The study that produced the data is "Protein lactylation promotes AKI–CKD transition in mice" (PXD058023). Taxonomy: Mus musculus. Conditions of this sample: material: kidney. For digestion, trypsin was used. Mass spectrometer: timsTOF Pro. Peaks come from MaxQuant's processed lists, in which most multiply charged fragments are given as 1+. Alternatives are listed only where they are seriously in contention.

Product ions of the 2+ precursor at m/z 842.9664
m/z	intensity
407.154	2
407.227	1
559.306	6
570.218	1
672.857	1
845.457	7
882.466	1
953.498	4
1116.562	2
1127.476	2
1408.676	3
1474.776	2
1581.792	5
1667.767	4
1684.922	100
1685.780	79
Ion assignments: y11(2+) 672.857, p 1684.922
Top candidate: VLQEHVKSVTAPYK[+86.0368]
Confidence in the match: outside chance
Other possibilities: VLQEHVK[+86.0368]SVTAPYK (outside chance)
Too few site-determining ions to place the modification firmly.
Observed mass: 1683.918 Da